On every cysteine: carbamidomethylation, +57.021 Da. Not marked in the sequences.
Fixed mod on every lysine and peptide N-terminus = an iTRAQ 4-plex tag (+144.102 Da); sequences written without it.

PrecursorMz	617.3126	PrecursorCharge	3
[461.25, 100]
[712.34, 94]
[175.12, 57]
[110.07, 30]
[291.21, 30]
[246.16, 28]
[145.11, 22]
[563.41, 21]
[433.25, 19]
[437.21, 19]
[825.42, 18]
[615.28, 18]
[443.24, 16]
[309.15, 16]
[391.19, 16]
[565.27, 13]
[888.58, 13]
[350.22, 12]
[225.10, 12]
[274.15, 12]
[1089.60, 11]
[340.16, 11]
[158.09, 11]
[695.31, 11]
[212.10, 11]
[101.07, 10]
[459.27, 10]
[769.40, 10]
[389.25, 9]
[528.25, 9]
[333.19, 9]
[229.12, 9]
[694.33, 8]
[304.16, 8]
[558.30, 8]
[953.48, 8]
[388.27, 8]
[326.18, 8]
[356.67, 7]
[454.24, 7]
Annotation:
- y1 +R, 175.12
- y2 +E, 304.16
- y3 +S, 391.19
- y4 +H, 528.25
- y5 +S, 615.28
- y6 +P, 712.34
- y6++, 356.67
- y7 +L, 825.42
- y8 +Q, 953.48
- b1 +T, 246.16
- b2 +S, 333.19
- b3 +Q, 461.25
- b4 +P, 558.30
- b6 +PN, 769.40
- y1-NH3, 158.09
- y6-H2O, 694.33
- y6-NH3, 695.31
- b3-H2O, 443.24
- a3, 433.25
- PN internal, 212.10
- SH internal, 225.10
- PPN internal, 309.15
- PNQ internal, 340.16
- QPPN internal, 437.21
- PPNQQ internal, 565.27
- imm(Q), 101.07
- imm(H), 110.07
- cleaved tag, 145.11
Plausible peptides:
1) TSQPPNQQLPSHSER	confident, 99%
Calculated monoisotopic mass: 1848.9200 Da; Precursor mass error: -2.2 ppm; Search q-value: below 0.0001; Organism: Mus musculus

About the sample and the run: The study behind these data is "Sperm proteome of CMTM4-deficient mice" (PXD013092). The biological material was derived from Mus musculus. Sample details: material: sperm; itraq mix: Cmtm4 knockout and wild type. The proteins had been digested by trypsin. MS used: Q Exactive.